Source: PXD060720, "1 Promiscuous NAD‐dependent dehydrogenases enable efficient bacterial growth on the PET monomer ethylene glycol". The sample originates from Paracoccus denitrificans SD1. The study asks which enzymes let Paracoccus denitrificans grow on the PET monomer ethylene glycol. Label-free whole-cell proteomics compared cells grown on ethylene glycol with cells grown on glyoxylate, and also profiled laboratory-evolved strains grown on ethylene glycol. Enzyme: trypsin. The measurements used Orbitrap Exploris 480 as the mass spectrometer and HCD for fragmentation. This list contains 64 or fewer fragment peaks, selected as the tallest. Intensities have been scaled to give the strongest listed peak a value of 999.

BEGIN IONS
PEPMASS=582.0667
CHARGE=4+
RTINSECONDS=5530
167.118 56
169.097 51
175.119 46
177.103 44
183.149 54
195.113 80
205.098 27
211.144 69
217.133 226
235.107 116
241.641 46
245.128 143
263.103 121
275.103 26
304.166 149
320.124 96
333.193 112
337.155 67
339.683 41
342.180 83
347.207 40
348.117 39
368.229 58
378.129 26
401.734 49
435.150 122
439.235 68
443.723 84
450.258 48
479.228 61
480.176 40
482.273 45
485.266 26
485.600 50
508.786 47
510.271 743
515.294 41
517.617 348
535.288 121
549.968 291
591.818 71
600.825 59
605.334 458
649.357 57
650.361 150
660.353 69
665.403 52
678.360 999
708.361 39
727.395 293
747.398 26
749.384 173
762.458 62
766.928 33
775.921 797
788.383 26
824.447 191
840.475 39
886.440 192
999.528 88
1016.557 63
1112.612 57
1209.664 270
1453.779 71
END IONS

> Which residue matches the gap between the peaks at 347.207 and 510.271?
Measured gap 163.064 versus residue mass 163.063: a match to tyrosine (Y).

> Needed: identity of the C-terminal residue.
K (lysine).

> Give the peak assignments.
333.193	y2+
535.288	y4+
749.384	y6+
886.440	y7+
443.723	y7++
999.528	y8+
1112.612	y9+
1209.664	y10+
605.334	y10++
1453.779	y12+
727.395	y12++
775.921	y13++
517.617	y13+++
824.447	y14++
549.968	y14+++
660.353	y17+++
347.207	b3+
510.271	b4+
304.166	b5++
678.360	b6+
339.683	b6++
485.266	b9++
482.273	a4+
167.118	PP-CO internal
169.097	PA internal
183.149	PL-CO internal
195.113	PP internal
211.144	PL internal
217.133	PF-CO internal
245.128	PF internal
342.180	PPF internal
439.235	PPPF internal
479.228	AFYP internal
665.403	PPFPLL internal

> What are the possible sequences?
1. KAFYPAPPPFPLLHVDTTWK (99%)